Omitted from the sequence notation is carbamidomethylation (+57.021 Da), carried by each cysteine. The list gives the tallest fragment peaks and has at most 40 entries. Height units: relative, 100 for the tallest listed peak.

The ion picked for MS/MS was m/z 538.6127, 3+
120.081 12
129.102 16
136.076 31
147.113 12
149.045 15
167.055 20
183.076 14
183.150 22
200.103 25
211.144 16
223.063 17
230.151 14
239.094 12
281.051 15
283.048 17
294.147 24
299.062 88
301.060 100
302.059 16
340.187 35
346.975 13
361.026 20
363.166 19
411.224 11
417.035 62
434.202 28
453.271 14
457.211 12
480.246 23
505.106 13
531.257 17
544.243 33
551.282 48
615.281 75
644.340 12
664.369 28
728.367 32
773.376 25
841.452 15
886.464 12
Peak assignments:
m/z 129.102: y1-18
m/z 136.076: Y immonium
m/z 147.113: y1
m/z 183.076: b2-17
m/z 200.103: b2
m/z 230.151: y2-64
m/z 294.147: y2
m/z 340.187: PIE internal
m/z 363.166: b3
m/z 411.224: APIE internal
m/z 434.202: b4
m/z 453.271: PIEL internal
m/z 457.211: y3
m/z 480.246: y4-64
m/z 531.257: b5
m/z 544.243: y4
m/z 551.282: y5-64
m/z 615.281: y5
m/z 644.340: b6
m/z 664.369: y6-64
m/z 728.367: y6
m/z 773.376: b7
m/z 841.452: y7
m/z 886.464: b8
Call: AQYAPIELIASYM[Oxidation]K
Match confidence: 99%
Theoretical neutral mass: 1612.8171 Da
Share of listed intensity explained: 56%
Backbone bonds with an ion: 12 of 13
Protein's organism: Segatella baroniae
Neutral mass: 1612.816 Da
Order taken from the database: A1-Q2

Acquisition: Sample species: Segatella baroniae B14. The sample: strain: B14; material: cells; medium: M2-B. The protease here was trypsin. For these measurements the instrument was Q Exactive HF and fragmentation was done by HCD.